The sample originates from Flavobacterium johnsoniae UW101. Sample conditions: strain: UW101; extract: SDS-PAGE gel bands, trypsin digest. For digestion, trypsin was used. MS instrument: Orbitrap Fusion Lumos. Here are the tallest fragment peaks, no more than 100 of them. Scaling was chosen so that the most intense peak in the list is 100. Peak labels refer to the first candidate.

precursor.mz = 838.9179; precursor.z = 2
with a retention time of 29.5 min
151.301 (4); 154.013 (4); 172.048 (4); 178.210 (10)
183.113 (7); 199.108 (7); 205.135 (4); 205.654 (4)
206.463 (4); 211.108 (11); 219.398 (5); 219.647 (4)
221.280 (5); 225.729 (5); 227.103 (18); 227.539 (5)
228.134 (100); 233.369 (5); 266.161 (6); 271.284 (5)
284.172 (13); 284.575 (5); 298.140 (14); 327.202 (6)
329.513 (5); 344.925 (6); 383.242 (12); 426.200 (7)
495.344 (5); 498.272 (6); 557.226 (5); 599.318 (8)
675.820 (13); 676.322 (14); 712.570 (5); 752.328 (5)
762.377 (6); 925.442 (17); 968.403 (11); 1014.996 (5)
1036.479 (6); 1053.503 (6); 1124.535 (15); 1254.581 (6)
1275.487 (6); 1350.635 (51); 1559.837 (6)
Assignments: 284.172 -> y2 | 383.242 -> y3 | 498.272 -> y4 | 599.318 -> y5 | 762.377 -> y6 | 925.442 -> y7 | 1053.503 -> y8 | 1124.535 -> y9 | 1350.635 -> y11 | 675.820 -> y11^2 | 228.134 -> b2 | 327.202 -> b3 | 266.161 -> y2-H2O | 1036.479 -> y8-NH3 | 211.108 -> b2-NH3 | 199.108 -> internal PE-CO | 227.103 -> internal PE | 298.140 -> internal PEA | 426.200 -> internal PEAQ | 752.328 -> internal PEAQYY | 676.322 -> y11^2+i
Leading candidate: LNVPEAQYYTDVHK [99%]
Modified residues: none
Formula: C76H113N19O24
Precursor mass error: +0.4 ppm
Share of listed intensity explained: 71%
Cleavages seen: 10 of 13
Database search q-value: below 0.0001
Order taken from the database: L1-N2, P4-E5, H13-K14